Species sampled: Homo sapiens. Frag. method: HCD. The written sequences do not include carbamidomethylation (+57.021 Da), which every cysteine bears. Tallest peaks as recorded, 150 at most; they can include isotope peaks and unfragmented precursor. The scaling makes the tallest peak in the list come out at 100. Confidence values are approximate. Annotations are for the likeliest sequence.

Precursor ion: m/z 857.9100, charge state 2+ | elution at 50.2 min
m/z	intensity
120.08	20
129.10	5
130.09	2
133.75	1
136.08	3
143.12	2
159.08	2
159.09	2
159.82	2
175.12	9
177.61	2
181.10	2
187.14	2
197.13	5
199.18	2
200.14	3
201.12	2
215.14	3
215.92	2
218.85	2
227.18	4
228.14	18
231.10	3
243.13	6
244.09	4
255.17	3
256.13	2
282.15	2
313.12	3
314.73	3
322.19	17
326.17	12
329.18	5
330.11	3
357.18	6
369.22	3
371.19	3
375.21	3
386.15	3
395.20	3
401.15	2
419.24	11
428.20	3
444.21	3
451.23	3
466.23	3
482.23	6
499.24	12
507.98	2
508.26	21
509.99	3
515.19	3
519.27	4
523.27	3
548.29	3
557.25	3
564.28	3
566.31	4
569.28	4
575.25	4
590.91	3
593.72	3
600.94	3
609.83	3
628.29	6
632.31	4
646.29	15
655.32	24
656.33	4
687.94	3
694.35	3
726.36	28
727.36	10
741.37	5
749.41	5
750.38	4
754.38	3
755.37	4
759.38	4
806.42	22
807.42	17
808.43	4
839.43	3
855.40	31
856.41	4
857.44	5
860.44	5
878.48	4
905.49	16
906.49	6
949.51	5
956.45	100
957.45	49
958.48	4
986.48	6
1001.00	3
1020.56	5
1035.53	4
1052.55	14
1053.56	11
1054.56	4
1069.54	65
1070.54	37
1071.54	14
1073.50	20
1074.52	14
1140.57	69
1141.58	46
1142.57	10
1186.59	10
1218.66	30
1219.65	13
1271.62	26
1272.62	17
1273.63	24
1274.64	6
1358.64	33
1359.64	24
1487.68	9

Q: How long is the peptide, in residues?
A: Peptide length = 16 residues.

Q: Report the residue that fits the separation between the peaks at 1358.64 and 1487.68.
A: Peak-to-peak difference 129.04; matches glutamate (E), residue mass 129.04.

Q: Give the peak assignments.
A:
175.12,y1
322.19,y2
451.23,y3
508.26,y4
655.32,y5
726.36,y6
855.40,y7
956.45,y8
1069.54,y9
1140.57,y10
1271.62,y11
1358.64,y12
1487.68,y13
228.14,b3
357.18,b4
444.21,b5
575.25,b6
646.29,b7
759.38,b8
860.44,b9
557.25,b6-H2O
628.29,b7-H2O
741.37,b8-H2O
200.14,a3
329.18,a4
187.14,int(IT-CO)
197.13,int(IT-H2O)
215.14,int(IT)
231.10,int(TE)
243.13,int(IE)
120.08,immonium F
656.33,y5 iso1
727.36,y6 iso1
957.45,y8 iso1
1070.54,y9 iso1
1071.54,y9 iso2
1141.58,y10 iso1
1272.62,y11 iso1
1273.63,y11 iso2
1359.64,y12 iso1

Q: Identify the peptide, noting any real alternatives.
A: GGIESMAITEAFGEFR
Assignment confidence: 99%
Other possibilities: none